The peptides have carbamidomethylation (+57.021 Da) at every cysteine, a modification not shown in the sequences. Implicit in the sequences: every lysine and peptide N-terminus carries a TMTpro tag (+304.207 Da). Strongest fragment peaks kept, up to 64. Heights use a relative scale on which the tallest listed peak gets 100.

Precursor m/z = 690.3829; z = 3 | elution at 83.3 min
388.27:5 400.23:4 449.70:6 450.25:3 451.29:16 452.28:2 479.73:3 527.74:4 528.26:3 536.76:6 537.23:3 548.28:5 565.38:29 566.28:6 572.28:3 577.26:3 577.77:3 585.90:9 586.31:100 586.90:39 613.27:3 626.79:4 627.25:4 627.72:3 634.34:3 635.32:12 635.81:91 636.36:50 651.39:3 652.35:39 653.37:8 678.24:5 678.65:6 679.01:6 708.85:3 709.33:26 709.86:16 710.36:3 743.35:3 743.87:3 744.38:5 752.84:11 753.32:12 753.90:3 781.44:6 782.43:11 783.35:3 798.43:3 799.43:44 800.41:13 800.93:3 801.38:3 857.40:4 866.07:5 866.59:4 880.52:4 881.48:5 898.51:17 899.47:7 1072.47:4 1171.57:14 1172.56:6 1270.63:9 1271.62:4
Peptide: YQFNTNVVFSNK (near certain)
Modified residues: only the fixed ones
Formula: C83[13C]14H147N19[15N]4O26
Calculated monoisotopic mass: 2068.1239 Da
Error: +1.4 ppm
Share of listed intensity explained: 69%
Backbone bonds with an ion: 8 of 11
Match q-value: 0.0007
Measured neutral mass: 2068.127 Da
Explained peaks: 451.29 y1+, 565.38 y2+, 652.35 y3+, 799.43 y4+, 400.23 y4++, 898.51 y5+, 449.70 y5++, 743.35 b3+, 857.40 b4+, 1072.47 b6+, 536.76 b6++, 1171.57 b7+, 586.31 b7++, 1270.63 b8+, 635.81 b8++, 709.33 b9++, 753.32 b10++, 634.34 y3-H2O+, 635.32 y3-NH3+, 781.44 y4-H2O+, 782.43 y4-NH3+, 880.52 y5-H2O+, 881.48 y5-NH3+, 452.28 y1+ 13C, 566.28 y2+ 13C, 653.37 y3+ 13C, 783.35 y4-NH3+ 13C, 800.41 y4+ 13C, 899.47 y5+ 13C, 1172.56 b7+ 13C, 1271.62 b8+ 13C

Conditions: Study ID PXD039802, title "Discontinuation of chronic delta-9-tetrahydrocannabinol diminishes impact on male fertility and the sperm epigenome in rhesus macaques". Sample origin: Macaca mulatta. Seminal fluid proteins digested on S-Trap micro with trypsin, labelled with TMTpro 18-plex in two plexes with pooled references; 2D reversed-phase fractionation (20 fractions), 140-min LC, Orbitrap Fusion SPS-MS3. Sample details: run type: fraction series; material: seminal fluid; mixed conditions: pre-THC, moderate THC, heavy THC and post-discontinuation samples plus pooled reference. Cleavage enzyme: trypsin. Acquired on Orbitrap Fusion. Fragment masses are of low resolution, good to about 0.5 m/z.